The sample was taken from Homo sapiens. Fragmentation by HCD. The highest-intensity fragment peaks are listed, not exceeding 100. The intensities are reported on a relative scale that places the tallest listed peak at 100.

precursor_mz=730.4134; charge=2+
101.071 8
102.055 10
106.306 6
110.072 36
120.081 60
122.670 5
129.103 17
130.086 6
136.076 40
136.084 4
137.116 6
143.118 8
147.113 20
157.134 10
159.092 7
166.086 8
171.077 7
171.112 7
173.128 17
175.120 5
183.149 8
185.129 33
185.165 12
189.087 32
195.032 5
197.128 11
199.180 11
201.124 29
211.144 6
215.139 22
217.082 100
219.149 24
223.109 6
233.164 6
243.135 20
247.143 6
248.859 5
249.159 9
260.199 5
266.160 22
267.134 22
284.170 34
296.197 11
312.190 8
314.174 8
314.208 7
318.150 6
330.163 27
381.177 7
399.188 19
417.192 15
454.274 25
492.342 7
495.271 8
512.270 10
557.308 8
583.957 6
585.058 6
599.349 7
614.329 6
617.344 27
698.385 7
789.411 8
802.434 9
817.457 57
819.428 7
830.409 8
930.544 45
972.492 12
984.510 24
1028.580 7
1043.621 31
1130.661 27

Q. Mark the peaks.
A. 102.055 -> imm(E); 110.072 -> imm(H); 129.103 -> y1-H2O; 130.086 -> y1-NH3; 136.076 -> imm(Y); 143.118 -> internal GI-CO; 147.113 -> y1; 171.112 -> internal GI; 173.128 -> internal LS-CO; 189.087 -> a2; 201.124 -> internal LS; 215.139 -> internal EL-CO; 217.082 -> b2; 243.135 -> internal EL; 266.160 -> y2-H2O; 284.170 -> y2; 296.197 -> internal LSL-H2O; 314.208 -> internal LSL; 330.163 -> b3; 399.188 -> b4-H2O; 417.192 -> b4; 454.274 -> y4; 512.270 -> b5-H2O; 557.308 -> y10-NH3²⁺; 617.344 -> y5; 817.457 -> y7; 930.544 -> y8; 1043.621 -> y9; 1130.661 -> y10

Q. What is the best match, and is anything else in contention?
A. SELSLLSLYGIHK [99%]

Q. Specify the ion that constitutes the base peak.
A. m/z 217.082 is assigned as b2, that is, the first 2 residues (SE), charge 1+.

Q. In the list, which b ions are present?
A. b2, b3 and b4.

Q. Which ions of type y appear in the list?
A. y1, y2, y4, y5, y7, y8, y9 and y10.

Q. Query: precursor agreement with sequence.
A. Calculation gives m/z 730.4114, hence an error of +2.7 ppm.